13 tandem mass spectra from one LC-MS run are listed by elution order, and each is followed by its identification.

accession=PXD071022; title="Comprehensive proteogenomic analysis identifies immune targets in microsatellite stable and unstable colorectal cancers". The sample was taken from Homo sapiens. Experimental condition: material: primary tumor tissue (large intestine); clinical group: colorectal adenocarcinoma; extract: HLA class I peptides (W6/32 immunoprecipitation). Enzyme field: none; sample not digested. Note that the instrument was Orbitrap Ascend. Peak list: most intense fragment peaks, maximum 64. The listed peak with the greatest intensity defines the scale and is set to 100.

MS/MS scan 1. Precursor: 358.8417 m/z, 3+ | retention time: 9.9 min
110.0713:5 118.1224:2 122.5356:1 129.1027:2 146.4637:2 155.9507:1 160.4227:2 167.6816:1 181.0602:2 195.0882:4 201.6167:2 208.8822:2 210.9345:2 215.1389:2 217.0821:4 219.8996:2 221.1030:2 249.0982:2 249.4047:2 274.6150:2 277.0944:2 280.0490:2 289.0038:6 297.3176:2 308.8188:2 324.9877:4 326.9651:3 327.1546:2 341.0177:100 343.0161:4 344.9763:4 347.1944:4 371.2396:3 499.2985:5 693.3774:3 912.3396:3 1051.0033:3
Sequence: DEHGHQRPV
How sure: 90%
Not ruled out: none in contention
Formula: C44H67N17O15
Protein: Oligosaccharyltransferase complex subunit OSTC (OSTC, Q9NRP0)
Position in protein: 64-72
Stretches of unproven order: D1-H3, G4-H5, P8-V9
Annotated peaks: [(215.14, "y2"), (371.24, "y3"), (499.30, "y4"), (693.38, "y6"), (347.19, "y6++"), (217.08, "a2"), (110.07, "immonium H")]

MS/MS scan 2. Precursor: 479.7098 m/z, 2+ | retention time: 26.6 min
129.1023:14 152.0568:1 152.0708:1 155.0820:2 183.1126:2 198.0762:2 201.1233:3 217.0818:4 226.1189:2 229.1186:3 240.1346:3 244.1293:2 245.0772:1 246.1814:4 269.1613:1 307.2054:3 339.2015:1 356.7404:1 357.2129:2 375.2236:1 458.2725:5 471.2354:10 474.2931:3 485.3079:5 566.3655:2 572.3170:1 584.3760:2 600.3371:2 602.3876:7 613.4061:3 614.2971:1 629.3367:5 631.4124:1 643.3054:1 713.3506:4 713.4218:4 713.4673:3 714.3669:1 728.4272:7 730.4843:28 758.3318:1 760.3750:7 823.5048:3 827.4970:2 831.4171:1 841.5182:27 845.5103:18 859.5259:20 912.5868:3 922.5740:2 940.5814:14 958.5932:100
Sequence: EADGTDTHL
How sure: 90%
Not ruled out: none in contention
Formula: C38H59N11O18
Protein: TBC1 domain family member 4 (TBC1D4, O60343)
Position in protein: 270-278
Stretches of unproven order: E1-A2, G4-T7, H8-L9
Annotated peaks: [(269.16, "y2"), (643.31, "y6"), (758.33, "y7")]

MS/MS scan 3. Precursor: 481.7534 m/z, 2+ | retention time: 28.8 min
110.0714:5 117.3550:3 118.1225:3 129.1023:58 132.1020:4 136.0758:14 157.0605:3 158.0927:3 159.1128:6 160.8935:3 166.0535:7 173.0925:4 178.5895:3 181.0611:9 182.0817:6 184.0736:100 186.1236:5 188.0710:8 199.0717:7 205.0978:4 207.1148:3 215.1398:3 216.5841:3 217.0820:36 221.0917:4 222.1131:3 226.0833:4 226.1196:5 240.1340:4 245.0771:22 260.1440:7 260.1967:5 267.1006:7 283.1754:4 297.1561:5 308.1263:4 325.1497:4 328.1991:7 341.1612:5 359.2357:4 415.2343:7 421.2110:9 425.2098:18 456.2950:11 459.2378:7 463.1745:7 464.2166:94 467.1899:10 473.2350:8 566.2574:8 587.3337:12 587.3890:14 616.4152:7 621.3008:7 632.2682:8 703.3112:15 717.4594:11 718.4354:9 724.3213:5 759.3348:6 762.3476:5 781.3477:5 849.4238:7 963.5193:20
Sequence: DEMKQAKI
How sure: 98%
Not ruled out: none in contention
Formula: C40H71N11O14S
Protein: Helicase-like transcription factor (HLTF, Q14527)
Position in protein: 993-1000
Stretches of unproven order: D1-E2, K4-Q5
Annotated peaks: [(132.10, "y1"), (260.20, "y2"), (587.39, "y5"), (718.44, "y6"), (245.08, "b2"), (632.27, "b5"), (703.31, "b6"), (415.23, "y7-H2O++"), (308.13, "b5-NH3++"), (217.08, "a2"), (473.24, "prec-NH3++")]

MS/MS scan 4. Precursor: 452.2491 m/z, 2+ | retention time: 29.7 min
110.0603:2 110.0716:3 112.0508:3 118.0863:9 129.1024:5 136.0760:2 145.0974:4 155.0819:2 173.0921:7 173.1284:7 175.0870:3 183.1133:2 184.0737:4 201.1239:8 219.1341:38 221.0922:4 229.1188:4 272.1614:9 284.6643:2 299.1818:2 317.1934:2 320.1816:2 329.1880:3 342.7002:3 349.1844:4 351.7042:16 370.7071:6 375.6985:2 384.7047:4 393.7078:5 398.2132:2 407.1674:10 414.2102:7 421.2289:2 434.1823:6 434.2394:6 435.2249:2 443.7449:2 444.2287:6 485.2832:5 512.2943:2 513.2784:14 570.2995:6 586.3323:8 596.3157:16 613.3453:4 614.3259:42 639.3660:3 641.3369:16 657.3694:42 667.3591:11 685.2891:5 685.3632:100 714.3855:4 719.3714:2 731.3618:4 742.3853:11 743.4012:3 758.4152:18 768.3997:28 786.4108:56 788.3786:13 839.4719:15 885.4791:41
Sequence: AARDVTATV
How sure: 99%
Not ruled out: none in contention
Formula: C37H66N12O14
Protein: Thymidine phosphorylase (TYMP, P19971)
Position in protein: 200-208
Stretches of unproven order: A1-R3
Annotated peaks: [(118.09, "y1"), (219.13, "y2"), (299.18, "b3"), (414.21, "b4"), (513.28, "b5"), (614.33, "b6"), (685.36, "b7"), (786.41, "b8"), (393.71, "b8++"), (201.12, "y2-H2O"), (272.16, "y3-H2O"), (743.40, "y7-H2O"), (596.32, "b6-H2O"), (667.36, "b7-H2O"), (768.40, "b8-H2O"), (384.70, "b8-H2O++"), (485.28, "a5"), (586.33, "a6"), (657.37, "a7"), (758.42, "a8"), (145.10, "int. TA-CO"), (155.08, "int. TA-H2O"), (173.09, "int. TA")]

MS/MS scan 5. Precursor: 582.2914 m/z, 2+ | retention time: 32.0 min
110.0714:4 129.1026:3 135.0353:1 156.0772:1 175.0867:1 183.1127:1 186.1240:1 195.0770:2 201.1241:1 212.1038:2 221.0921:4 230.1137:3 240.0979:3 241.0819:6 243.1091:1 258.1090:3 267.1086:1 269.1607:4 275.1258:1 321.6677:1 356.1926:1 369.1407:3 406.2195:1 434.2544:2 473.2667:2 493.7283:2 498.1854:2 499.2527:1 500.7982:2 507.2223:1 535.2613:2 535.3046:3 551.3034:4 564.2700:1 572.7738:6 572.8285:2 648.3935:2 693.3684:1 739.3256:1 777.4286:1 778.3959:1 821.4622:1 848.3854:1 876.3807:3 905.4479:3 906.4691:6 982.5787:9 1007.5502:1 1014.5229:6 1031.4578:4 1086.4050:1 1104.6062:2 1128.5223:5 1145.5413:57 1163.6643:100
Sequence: QEEELTKRM
How sure: 90%
Not ruled out: none in contention
Formula: C47H82N14O18S
Protein: UBX domain-containing protein 4 (UBXN4, Q92575)
Position in protein: 242-250
Stretches of unproven order: Q1-E2, K7-R8
Annotated peaks: [(434.25, "y3"), (535.30, "y4"), (648.39, "y5"), (777.43, "y6"), (906.47, "y7"), (258.11, "b2"), (1014.52, "b8"), (240.10, "b2-H2O"), (241.08, "b2-NH3"), (369.14, "b3-H2O"), (498.19, "b4-H2O"), (499.25, "b8-NH3++"), (230.11, "a2")]
Probable second peptide in the scan: QEQEIEHHL/2 at m/z 581.78, with y2 269.16, y3 406.22, y4 535.26, y7 905.45, b8 1031.46

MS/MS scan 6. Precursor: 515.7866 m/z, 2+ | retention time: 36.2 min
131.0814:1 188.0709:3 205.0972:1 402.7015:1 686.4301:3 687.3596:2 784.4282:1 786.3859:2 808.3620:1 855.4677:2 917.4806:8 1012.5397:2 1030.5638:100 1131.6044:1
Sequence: SAADRERIL
How sure: 90%
Not ruled out: none in contention
Formula: C42H75N15O15
Protein: Kelch domain-containing protein 7B (KLHDC7B, Q96G42)
Position in protein: 264-272
Stretches of unproven order: S1-D4, R5-R7
Annotated peaks: [(686.43, "y5"), (786.39, "b7"), (784.43, "y6-NH3"), (855.47, "y7-NH3"), (131.08, "a2"), (1030.56, "prec")]

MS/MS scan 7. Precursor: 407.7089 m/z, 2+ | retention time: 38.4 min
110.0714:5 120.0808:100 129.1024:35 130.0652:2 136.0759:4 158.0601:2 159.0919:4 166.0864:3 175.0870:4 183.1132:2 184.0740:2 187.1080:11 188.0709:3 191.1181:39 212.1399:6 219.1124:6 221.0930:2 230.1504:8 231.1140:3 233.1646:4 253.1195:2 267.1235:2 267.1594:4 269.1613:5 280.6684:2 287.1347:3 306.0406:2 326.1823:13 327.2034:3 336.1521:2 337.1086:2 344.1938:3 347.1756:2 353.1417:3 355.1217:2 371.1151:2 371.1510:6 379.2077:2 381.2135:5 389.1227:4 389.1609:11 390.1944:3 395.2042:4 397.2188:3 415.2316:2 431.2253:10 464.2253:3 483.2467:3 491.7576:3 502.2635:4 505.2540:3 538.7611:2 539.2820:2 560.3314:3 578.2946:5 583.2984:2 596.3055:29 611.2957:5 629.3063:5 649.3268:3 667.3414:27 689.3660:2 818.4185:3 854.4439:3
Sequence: FAGGTKSF
How sure: 99%
Not ruled out: none in contention
Formula: C38H55N9O11
Protein: Tuftelin-interacting protein 11 (TFIP11, Q9UBB9)
Position in protein: 132-139
Stretches of unproven order: G4-T5
Annotated peaks: [(166.09, "y1"), (253.12, "y2"), (381.21, "y3"), (539.28, "y5"), (596.31, "y6"), (667.34, "y7"), (219.11, "b2"), (649.33, "b7"), (578.29, "y6-H2O"), (191.12, "a2"), (212.14, "int. TK-H2O"), (230.15, "int. TK"), (287.13, "int. AGGT"), (344.19, "int. GGTK"), (120.08, "immonium F")]

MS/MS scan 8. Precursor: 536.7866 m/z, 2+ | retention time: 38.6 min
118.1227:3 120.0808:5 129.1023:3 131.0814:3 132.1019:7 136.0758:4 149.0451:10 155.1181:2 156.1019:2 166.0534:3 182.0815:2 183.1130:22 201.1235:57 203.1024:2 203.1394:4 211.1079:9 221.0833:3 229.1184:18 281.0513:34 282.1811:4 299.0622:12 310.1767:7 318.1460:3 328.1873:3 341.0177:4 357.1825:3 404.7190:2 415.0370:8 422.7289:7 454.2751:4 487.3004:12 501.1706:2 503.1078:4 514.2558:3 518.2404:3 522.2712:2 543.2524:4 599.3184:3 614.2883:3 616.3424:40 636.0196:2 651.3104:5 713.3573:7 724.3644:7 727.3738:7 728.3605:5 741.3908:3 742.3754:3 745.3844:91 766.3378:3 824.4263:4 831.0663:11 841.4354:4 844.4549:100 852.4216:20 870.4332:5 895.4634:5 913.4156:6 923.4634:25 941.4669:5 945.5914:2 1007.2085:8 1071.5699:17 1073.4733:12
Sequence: EVVEERQAI
How sure: 99%
Not ruled out: none in contention
Formula: C45H77N13O17
Protein: Major vault protein (MVP, Q14764)
Position in protein: 372-380
Stretches of unproven order: E1-V2
Annotated peaks: [(132.10, "y1"), (203.14, "y2"), (487.30, "y4"), (616.34, "y5"), (745.38, "y6"), (844.45, "y7"), (422.73, "y7++"), (229.12, "b2"), (328.19, "b3"), (742.38, "b6"), (870.43, "b7"), (941.47, "b8"), (599.32, "y5-NH3"), (727.37, "y6-H2O"), (728.36, "y6-NH3"), (211.11, "b2-H2O"), (310.18, "b3-H2O"), (724.36, "b6-H2O"), (852.42, "b7-H2O"), (923.46, "b8-H2O"), (201.12, "a2"), (543.25, "int. EERQ")]

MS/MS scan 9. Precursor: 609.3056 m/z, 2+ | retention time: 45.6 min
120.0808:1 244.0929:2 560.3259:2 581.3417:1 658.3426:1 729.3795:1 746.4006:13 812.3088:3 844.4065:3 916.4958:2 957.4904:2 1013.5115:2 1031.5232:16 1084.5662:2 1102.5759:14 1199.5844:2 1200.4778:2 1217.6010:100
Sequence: DQIDAGTRRW
How sure: 90%
Not ruled out: none in contention
Formula: C51H80N18O17
Protein: Protein unc-45 homolog A (UNC45A, Q9H3U1)
Position in protein: 537-546
Stretches of unproven order: I3-D4, A5-R9
Annotated peaks: [(746.40, "y6"), (1102.58, "y9"), (244.09, "b2"), (1013.51, "b9"), (658.34, "y5-NH3"), (729.38, "y6-NH3"), (844.41, "y7-NH3"), (957.49, "y8-NH3"), (1084.57, "y9-H2O"), (1217.60, "prec")]

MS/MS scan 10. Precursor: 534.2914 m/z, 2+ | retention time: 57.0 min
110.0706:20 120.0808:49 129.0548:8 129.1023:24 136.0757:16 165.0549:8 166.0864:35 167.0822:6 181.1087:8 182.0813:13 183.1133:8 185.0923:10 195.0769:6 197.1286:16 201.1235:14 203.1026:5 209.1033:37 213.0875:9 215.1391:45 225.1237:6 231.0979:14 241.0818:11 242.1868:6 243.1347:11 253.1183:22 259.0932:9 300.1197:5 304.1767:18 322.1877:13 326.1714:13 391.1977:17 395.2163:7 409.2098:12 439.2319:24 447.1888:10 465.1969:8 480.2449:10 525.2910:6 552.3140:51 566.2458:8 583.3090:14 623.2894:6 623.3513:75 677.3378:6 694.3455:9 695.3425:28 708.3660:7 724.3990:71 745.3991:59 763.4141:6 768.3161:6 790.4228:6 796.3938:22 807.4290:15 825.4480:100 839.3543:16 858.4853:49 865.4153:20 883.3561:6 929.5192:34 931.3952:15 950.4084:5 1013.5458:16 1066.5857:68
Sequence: ELTTAIRTY
How sure: 99%
Not ruled out: none in contention
Formula: C47H78N12O16
Protein: Exocyst complex component 4 (EXOC4, Q96A65)
Position in protein: 68-76
Stretches of unproven order: E1-L2, R7-T8
Annotated peaks: [(182.08, "y1"), (439.23, "y3"), (552.31, "y4"), (623.35, "y5"), (724.40, "y6"), (825.45, "y7"), (243.13, "b2"), (807.43, "y7-H2O"), (225.12, "b2-H2O"), (326.17, "b3-H2O"), (215.14, "a2"), (136.08, "immonium Y")]

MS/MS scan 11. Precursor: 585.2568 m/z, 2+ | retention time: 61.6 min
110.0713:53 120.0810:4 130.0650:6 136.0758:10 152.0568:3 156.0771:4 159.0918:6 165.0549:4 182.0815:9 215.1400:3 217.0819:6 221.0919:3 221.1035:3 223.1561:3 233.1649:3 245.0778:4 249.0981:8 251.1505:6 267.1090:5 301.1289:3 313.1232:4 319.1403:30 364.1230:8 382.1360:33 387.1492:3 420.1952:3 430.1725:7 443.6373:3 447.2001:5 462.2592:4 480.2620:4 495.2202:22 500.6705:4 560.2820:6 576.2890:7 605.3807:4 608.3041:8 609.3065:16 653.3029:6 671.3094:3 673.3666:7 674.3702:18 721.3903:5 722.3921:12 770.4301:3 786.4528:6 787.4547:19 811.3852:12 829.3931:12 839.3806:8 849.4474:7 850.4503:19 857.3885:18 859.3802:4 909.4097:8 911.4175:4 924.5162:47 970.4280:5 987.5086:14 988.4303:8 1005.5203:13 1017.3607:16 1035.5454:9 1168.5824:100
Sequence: EEQRQWMY
How sure: 90%
Not ruled out: none in contention
Formula: C51H72N14O16S
Protein: SH3 domain-binding glutamic acid-rich-like protein 2 (SH3BGRL2, Q9UJC5)
Position in protein: 43-50
Stretches of unproven order: R4-Q5
Annotated peaks: [(182.08, "y1"), (313.12, "y2"), (911.42, "y6"), (387.15, "b3"), (671.31, "b5"), (857.39, "b6"), (988.43, "b7"), (653.30, "b5-H2O"), (839.38, "b6-H2O"), (420.20, "b6-H2O++"), (970.43, "b7-H2O"), (829.39, "a6"), (136.08, "immonium Y"), (159.09, "immonium W")]
Probable second peptide in the scan: DEHLLIQHY/2 at m/z 584.29, with b2 245.08, y2 319.14, b3 382.14, y3 447.20, b4 495.22, y4 560.28, b5 608.30, y5 673.37, b6 721.39, y6 786.45, b7 849.45

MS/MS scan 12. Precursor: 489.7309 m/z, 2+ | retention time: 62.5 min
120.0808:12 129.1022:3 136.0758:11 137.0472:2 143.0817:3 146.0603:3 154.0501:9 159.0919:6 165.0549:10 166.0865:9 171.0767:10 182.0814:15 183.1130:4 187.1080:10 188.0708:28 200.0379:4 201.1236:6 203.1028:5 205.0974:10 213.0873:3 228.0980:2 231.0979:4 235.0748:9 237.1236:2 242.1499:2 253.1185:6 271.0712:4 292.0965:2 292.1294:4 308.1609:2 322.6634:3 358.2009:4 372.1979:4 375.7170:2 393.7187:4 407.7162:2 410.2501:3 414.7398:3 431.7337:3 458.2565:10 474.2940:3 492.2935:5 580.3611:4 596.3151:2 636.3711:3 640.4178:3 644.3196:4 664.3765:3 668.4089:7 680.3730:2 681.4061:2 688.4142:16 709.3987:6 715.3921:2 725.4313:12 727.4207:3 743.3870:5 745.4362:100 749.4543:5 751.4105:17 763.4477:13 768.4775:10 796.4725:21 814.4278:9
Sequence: ETIQGTGSW
How sure: 90%
Not ruled out: none in contention
Formula: C42H63N11O16
Protein: Sentrin-specific protease 3 (SENP3, Q9H4L4)
Position in protein: 3-11
Stretches of unproven order: E1-T2, I3-G7
Annotated peaks: [(205.10, "y1"), (292.13, "y2"), (231.10, "b2"), (213.09, "b2-H2O"), (203.10, "a2"), (159.09, "immonium W")]
Probable second peptide in the scan: SM[Oxidation]GPVRVAF/2 at m/z 490.26, with y1 166.09, b2 235.07, y2 237.12, b3 292.10, y4 492.29, b6 644.32, y6 688.41, b7 743.39, y7 745.44, b8 814.43

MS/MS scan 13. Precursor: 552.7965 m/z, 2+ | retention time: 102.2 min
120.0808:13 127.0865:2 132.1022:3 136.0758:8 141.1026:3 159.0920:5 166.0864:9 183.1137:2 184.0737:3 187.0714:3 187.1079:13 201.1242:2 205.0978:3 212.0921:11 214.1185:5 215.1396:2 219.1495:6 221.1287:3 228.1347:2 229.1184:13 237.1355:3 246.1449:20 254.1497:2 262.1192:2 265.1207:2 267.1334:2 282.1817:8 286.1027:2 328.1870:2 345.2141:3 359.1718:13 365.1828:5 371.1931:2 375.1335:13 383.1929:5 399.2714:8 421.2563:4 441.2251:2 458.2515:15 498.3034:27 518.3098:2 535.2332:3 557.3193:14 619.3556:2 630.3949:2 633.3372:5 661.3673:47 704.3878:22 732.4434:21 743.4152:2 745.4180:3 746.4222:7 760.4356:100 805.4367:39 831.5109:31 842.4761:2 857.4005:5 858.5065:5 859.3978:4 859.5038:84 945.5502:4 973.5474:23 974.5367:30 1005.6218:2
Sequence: HVAIPDIPGW
How sure: 90%
Not ruled out: EGITFVPRW (confidence 5%)
Formula: C53H77N13O13
Protein: Anoctamin-8 (ANO8, Q9HCE9)
Position in protein: 861-870
Stretches of unproven order: H1-V2, A3-I4
Annotated peaks (top candidate): [(205.10, "y1"), (262.12, "y2"), (359.17, "y3"), (237.14, "b2"), (421.26, "b4"), (518.31, "b5"), (633.34, "b6"), (746.42, "b7"), (159.09, "immonium W")]
Probable second peptide in the scan: RLLDYVVNI/2 at m/z 552.82, with y1 132.10, y2 246.14, y3 345.21, b4 498.30, b5 661.37, b6 760.44, b7 859.50, b8 973.55